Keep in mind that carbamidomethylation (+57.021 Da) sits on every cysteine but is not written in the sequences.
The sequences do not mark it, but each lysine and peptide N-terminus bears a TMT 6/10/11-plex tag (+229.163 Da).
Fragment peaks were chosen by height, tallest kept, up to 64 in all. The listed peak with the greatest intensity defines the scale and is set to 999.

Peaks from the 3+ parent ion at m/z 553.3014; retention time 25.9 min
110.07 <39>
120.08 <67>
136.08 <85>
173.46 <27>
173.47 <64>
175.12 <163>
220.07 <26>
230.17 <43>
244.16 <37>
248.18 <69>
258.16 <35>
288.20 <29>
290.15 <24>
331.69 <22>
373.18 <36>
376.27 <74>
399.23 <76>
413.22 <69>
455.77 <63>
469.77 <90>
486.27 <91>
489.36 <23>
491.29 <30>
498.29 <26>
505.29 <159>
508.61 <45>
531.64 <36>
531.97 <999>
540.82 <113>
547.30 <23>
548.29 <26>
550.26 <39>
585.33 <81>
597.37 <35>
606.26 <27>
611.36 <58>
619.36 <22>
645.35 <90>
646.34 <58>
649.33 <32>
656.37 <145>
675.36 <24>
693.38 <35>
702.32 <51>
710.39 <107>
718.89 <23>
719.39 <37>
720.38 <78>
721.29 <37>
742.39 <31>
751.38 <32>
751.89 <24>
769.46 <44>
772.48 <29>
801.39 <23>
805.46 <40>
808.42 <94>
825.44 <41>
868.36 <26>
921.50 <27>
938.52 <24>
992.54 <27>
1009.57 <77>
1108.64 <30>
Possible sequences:
1) REFYLAVLM[+15.9949]DR (confidence 0.99)
Calculated monoisotopic mass: 1656.8861 Da; Precursor error: -2.2 ppm; Share of listed intensity explained: 67%; Bonds covered: 9 of 10; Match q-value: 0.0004; Protein's organism: Chaetomium thermophilum; Measured neutral mass: 1656.882 Da
Assignments:
mz,ion
120.08,imm(F)
136.08,imm(Y)
175.12,y1+
230.17,tag ion
258.16,b2++
290.15,y2+
331.69,b3++
373.18,y3-CH4SO+
413.22,b4++
469.77,b5++
486.27,y4-CH4SO+
498.29,b2-NH3+
505.29,b6++
531.97,parent-CH4SO+++
547.30,parent-H2O+++
550.26,y4+
585.33,y5-CH4SO+
611.36,b8++
645.35,b3-NH3+
649.33,y5+
656.37,y6-CH4SO+
720.38,y6+
742.39,b10++
769.46,y7-CH4SO+
808.42,b4-NH3+
825.44,b4+
921.50,b5-NH3+
938.52,b5+
992.54,b6-NH3+
1009.57,b6+
1108.64,b7+

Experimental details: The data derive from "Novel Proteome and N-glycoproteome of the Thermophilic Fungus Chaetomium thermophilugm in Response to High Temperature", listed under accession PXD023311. The specimen is from Thermochaetoides thermophila. Sample details: strain: CGMCC 3.17990; material: mycelium; medium: CCM medium; time: 3 days growth; temperature: 30, 50 and 55 °C mixed in one TMT set; fraction: 2. Digestion: trypsin. Note that the data were acquired on Q Exactive Plus with HCD fragmentation.